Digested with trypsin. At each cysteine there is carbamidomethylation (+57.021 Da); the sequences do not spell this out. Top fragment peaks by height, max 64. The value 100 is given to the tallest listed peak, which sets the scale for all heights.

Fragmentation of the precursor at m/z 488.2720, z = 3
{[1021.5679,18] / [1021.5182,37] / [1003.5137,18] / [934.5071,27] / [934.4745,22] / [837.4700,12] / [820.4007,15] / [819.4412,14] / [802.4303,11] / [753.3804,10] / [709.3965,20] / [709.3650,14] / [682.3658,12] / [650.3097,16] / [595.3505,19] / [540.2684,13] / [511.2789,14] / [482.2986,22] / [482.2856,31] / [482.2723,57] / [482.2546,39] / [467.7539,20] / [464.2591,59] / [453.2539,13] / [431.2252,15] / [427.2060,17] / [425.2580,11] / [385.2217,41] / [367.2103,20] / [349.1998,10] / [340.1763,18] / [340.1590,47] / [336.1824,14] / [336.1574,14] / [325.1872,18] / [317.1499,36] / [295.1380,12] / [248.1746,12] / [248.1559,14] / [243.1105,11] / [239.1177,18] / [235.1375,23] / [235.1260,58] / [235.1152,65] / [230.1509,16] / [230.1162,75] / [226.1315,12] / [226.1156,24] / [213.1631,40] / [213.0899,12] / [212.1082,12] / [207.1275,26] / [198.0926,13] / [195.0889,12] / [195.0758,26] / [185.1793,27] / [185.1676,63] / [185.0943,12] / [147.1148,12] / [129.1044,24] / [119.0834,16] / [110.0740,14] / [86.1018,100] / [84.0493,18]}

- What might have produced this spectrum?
  VITQSPQNLPHTK
Posterior probability: 99%

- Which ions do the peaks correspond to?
  110.0740 is imm. H, 147.1148 is y1, 185.1676 is a2, 213.1631 is b2, 230.1509 is y2-H2O, 248.1559 is y2, 325.1872 is internal NLP, 340.1590 is internal PQN, 367.2103 is y3-H2O, 385.2217 is y3, 464.2591 is y4-H2O, 467.7539 is y8++, 482.2723 is y4, 511.2789 is y9++, 595.3505 is y5, 682.3658 is y12++, 709.3965 is y6, 819.4412 is y7-H2O, 837.4700 is y7, 934.5071 is y8, 1003.5137 is y9-H2O

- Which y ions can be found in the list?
  y1, y2, y3, y4, y5, y6, y7, y8, y9 and y12.

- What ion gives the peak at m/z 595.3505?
  m/z 595.3505: y5, the last 5 residues (LPHTK), charge 1+.